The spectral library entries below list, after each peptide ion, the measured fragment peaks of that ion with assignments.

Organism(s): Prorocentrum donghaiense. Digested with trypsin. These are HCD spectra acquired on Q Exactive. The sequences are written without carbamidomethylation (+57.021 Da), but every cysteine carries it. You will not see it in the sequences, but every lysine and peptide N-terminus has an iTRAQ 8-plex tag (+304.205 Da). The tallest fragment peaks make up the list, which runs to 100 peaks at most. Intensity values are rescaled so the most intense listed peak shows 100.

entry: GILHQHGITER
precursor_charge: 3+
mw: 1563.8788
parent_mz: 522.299
mzs: [101.071,110.071,112.087,124.060,136.075,141.093,141.102,143.100,145.100,145.110,147.108,153.108,155.092,158.093,159.104,161.109,163.097,163.110,165.117,166.101,175.119,195.088,201.183,203.184,219.193,221.103,221.193,247.045,248.115,249.098,259.093,266.123,278.865,305.210,306.119,308.171,323.219,356.103,356.693,357.186,362.231,363.230,371.744,405.207,411.714,412.207,427.263,447.318,451.314,475.318,549.914,571.323,575.313,588.397,628.357,632.365,698.463,712.374,713.368,725.454,738.459,745.807,780.420,823.414,840.421,841.435,1160.071,1210.594,1277.133,1339.274]
intensities: [9,100,8,2,4,3,8,4,8,4,8,2,2,3,5,2,11,7,3,17,28,4,23,4,15,4,4,2,3,4,2,3,2,7,3,3,7,2,2,2,23,4,3,3,4,3,3,12,10,21,2,2,22,17,2,2,2,14,7,3,11,2,3,2,7,2,2,2,2,3]
ion: ["imm Q","imm H","imm R-NH3",null,null,null,null,null,null,null,null,null,null,"y1-NH3",null,null,null,null,null,null,"y1","int HG",null,null,null,null,null,null,null,null,null,"int HQ",null,"whole tag",null,"int HGI",null,null,"y6++",null,"b1","b4++",null,"y3","y7-H2O++","y7-NH3++","b5++","a2",null,"b2",null,null,"y5","b3",null,null,null,"y6",null,"b4",null,null,null,"y7-NH3","y7",null,null,null,null,null]
Probability correct: 99%

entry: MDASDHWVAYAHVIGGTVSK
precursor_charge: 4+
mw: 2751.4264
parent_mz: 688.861
mzs: [101.071,104.053,110.072,130.065,132.081,136.076,139.087,141.093,141.103,143.100,145.100,145.110,147.109,149.116,154.050,157.096,159.092,159.104,161.111,163.098,163.111,172.061,183.150,185.165,201.183,203.183,205.190,209.140,219.194,221.194,223.201,237.135,305.209,323.221,348.123,404.278,418.293,436.250,443.204,451.314,467.221,475.314,481.220,514.279,526.623,538.348,542.272,551.275,552.288,552.367,554.270,560.263,563.596,565.359,573.762,574.259,608.317,609.799,616.338,622.305,623.792,637.415,656.358,659.312,661.383,678.446,720.896,726.844,740.843,755.385,775.494,776.364,789.434,795.482,796.469,816.417,824.373,834.495,844.890,852.508,961.435,965.591,1038.543,1127.567]
intensities: [3,3,100,4,2,8,2,4,3,4,4,3,7,2,5,2,20,3,2,2,2,13,2,2,14,6,3,2,12,6,2,2,8,4,2,2,3,2,2,15,4,2,15,2,3,12,3,7,1,2,2,3,5,2,2,14,3,3,2,2,12,4,2,25,1,2,2,4,11,4,4,9,2,4,2,2,13,2,1,11,7,8,2,1]
ion: [null,"imm M","imm H",null,null,"imm Y",null,null,null,null,null,null,null,null,null,null,"imm W",null,null,null,null,null,null,null,null,null,null,"int HV-CO",null,null,null,"int HV","whole tag",null,null,null,null,"b1","int AYAH","y1",null,null,"b6++",null,null,"y2",null,"b2",null,null,null,null,"b12+++",null,null,"b7++",null,null,null,null,"b8++","y3",null,"b9++",null,null,null,null,"b10++",null,null,"b11++",null,"y5",null,null,"b5","y6-H2O","b12++","y6","b6","y7",null,null]
Probability correct: 99%

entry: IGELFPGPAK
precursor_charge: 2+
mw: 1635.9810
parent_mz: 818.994
mzs: [101.071,101.582,104.053,105.095,110.071,129.102,130.066,136.076,139.086,139.725,141.093,141.102,143.100,143.110,144.033,145.100,145.110,147.109,149.117,155.082,157.097,159.092,159.104,161.110,163.098,163.111,165.118,166.062,166.102,173.129,175.119,188.110,190.151,193.741,201.183,202.184,203.184,205.190,219.194,221.194,223.201,226.119,240.367,298.174,300.155,304.225,305.210,323.171,323.221,330.178,340.196,376.246,377.244,388.283,390.300,404.277,418.293,426.215,434.249,440.279,451.316,458.245,468.269,469.280,475.314,491.274,499.257,517.361,522.351,533.276,555.293,576.362,604.356,619.407,621.385,676.422,686.881,687.390,689.447,696.382,717.441,772.475,773.477,836.510,859.443,864.511,920.548,929.493,1018.589,1076.615,1121.652,1219.691,1332.773,1333.796,1474.877]
intensities: [12,2,5,2,20,4,4,10,16,2,29,20,37,4,3,28,32,41,16,4,5,6,6,12,5,12,5,3,10,3,12,11,3,2,100,4,49,24,62,28,9,3,3,3,3,12,40,6,5,4,3,10,3,4,5,24,69,3,5,11,53,3,9,9,22,16,3,5,5,3,14,11,60,22,3,14,5,12,5,10,53,5,99,15,4,54,6,4,4,3,4,10,23,18,3]
ion: [null,null,null,null,null,null,null,null,null,null,null,null,null,null,null,null,null,null,null,null,null,null,null,null,null,null,null,null,null,null,null,null,null,null,null,null,null,null,null,null,null,"int GPA",null,null,"int GEL",null,"whole tag","int PGPA",null,null,null,null,null,null,"a1",null,"b1",null,null,null,"y1",null,null,null,"b2",null,null,null,"y2",null,null,"a3","b3","y3",null,"y4",null,null,"a4",null,"b4",null,"y5","a5",null,"b5","y6",null,"b7",null,null,"y9",null,null,null]
Probability correct: 99%

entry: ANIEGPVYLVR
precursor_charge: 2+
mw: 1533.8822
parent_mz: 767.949
mzs: [101.071,110.072,112.087,127.087,136.076,136.744,139.086,141.093,141.103,143.100,143.111,145.100,145.110,147.109,149.116,155.081,157.097,157.109,158.092,159.092,159.104,161.111,163.098,163.111,165.118,166.102,169.133,171.114,175.119,183.149,185.165,200.139,201.184,202.184,203.184,205.190,211.143,219.193,221.194,223.200,226.082,238.119,254.149,257.161,259.094,274.188,304.225,305.211,323.221,348.252,362.231,370.245,374.233,376.248,387.272,392.242,395.219,404.281,418.292,432.256,451.315,462.296,473.282,490.290,491.281,550.331,575.381,603.374,659.346,732.415,746.450,758.436,759.429,786.450,789.439,803.476,819.445,914.507,932.518,942.509,985.560,1045.612,1046.596,1141.655,1142.647,1143.636,1148.621,1159.647,1214.663,1228.687,1229.691,1230.682,1314.706,1316.708,1374.758,1376.767,1388.760,1390.771,1392.781,1394.795]
intensities: [9,30,5,3,30,4,5,15,19,20,4,19,19,30,5,4,3,3,12,3,8,13,6,13,5,5,10,3,72,3,3,3,79,5,24,8,4,45,13,4,3,3,4,8,4,3,11,23,14,4,4,3,11,60,4,12,3,8,8,9,10,3,4,36,4,9,5,14,3,15,3,3,4,3,5,59,3,4,34,5,13,16,8,4,15,9,9,37,3,14,18,100,3,22,3,3,5,10,10,10]
ion: [null,null,"imm R-NH3",null,"imm Y",null,null,null,null,null,null,null,null,null,null,null,null,"y1-H2O","y1-NH3",null,null,null,null,null,null,null,null,null,"y1",null,null,null,null,null,null,null,null,null,null,null,null,null,"int GPV","y2-NH3",null,"y2",null,"whole tag",null,"a1",null,"y3-NH3",null,"b1","y3",null,null,null,null,null,null,"a2",null,"b2",null,"y4","a3","b3",null,"b4","y6",null,"precursor-NH3++","y7-NH3","b5","y7",null,"y8-H2O","y8",null,"b7","y9",null,null,null,null,"b8","y10",null,null,null,null,null,null,null,null,null,null,null,null]
Probability correct: 99%

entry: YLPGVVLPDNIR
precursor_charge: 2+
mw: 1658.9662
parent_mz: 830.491
mzs: [101.071,101.088,102.055,103.054,104.053,110.072,112.087,127.087,129.102,130.065,136.076,139.087,141.093,141.102,143.100,143.109,145.100,145.110,147.109,149.117,155.082,157.097,158.092,159.091,159.104,160.088,161.111,163.098,163.111,165.117,166.102,167.081,169.097,169.133,173.128,174.131,175.119,183.113,183.149,198.076,201.183,203.183,205.190,213.087,217.134,219.193,221.194,223.201,226.119,226.155,227.102,228.135,233.131,254.151,255.086,259.092,261.099,288.203,304.164,304.228,305.208,323.220,325.223,327.131,353.217,374.231,376.244,402.246,404.277,418.294,434.252,440.218,440.278,451.315,466.306,468.273,496.277,505.325,508.337,533.323,553.364,581.358,597.299,604.356,614.325,675.396,710.387,727.413,753.876,826.476,962.480,982.565,1062.587,1079.620,1127.542,1128.563,1192.704,1242.576,1355.768,1441.766]
intensities: [19,5,11,8,10,59,6,8,7,14,37,18,28,17,33,7,31,22,42,14,15,10,10,24,10,6,16,13,17,11,14,6,6,6,5,8,51,6,8,4,89,34,19,7,3,57,23,10,7,3,3,3,3,14,7,17,8,8,3,11,34,25,6,11,8,3,10,35,7,20,20,4,33,34,8,100,6,6,7,17,15,29,13,18,12,20,3,3,6,7,3,8,3,79,8,5,24,5,38,3]
ion: [null,null,null,null,null,null,"imm R-NH3",null,null,null,"imm Y",null,null,null,null,null,null,null,null,null,null,null,"y1-NH3",null,null,null,null,null,null,null,null,null,null,null,null,null,"y1",null,null,null,null,null,null,null,null,null,null,null,null,null,null,null,null,"int PGV",null,null,null,"y2",null,null,null,null,null,"int PDN","int PGVV",null,null,"y3",null,null,null,null,"a1",null,null,"b1",null,null,null,null,"a2","b2","y5-NH3",null,"y5",null,"y6-NH3","y6",null,"y7",null,"y9","y10-NH3","y10",null,null,"y11",null,null,null]
Probability correct: 99%